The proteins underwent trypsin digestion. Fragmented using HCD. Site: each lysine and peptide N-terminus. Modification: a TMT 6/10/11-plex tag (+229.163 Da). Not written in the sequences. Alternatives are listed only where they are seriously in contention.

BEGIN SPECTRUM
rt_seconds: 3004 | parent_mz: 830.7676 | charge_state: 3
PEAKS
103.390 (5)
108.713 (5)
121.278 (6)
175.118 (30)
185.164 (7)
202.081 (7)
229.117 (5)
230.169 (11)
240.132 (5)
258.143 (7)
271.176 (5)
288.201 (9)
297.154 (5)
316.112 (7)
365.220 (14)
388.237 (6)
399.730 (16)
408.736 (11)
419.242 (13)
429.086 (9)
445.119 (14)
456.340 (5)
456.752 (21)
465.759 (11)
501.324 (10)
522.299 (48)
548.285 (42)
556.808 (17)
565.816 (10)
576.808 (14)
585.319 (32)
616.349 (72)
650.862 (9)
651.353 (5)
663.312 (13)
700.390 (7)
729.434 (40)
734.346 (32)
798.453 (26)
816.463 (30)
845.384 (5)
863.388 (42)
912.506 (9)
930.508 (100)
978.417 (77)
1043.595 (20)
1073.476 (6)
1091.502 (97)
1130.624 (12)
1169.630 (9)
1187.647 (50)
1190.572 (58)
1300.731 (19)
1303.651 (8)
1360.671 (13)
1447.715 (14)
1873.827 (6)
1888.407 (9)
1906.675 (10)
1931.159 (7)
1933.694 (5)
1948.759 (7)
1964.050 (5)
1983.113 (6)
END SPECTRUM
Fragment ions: 175.12 y1, 202.08 internal SN, 229.12 internal LD, 230.17 whole tag, 240.13 internal LSG-H2O, 258.14 internal LSG, 271.18 y2-NH3, 288.20 y2, 316.11 internal DEA, 388.24 b2, 419.24 y3, 501.32 b3, 548.29 y4, 616.35 b4, 663.31 y5, 729.43 b5, 734.35 y6, 798.45 b6-H2O, 816.46 b6, 845.38 y7-H2O, 863.39 y7, 912.51 b7-H2O, 930.51 b7, 978.42 y8, 1043.60 b8, 1091.50 y9, 1130.62 b9, 1169.63 b10-H2O, 1187.65 b10, 1190.57 y10, 1300.73 b11, 1303.65 y11, 1360.67 y12, 1447.72 y13
Peptide: GTLDLSNLSGLVLDEADEMLR
Confidence in the match: good, 90%
Modified residues: only the fixed ones
Error: -3.1 ppm
Neutral mass: 2489.281 Da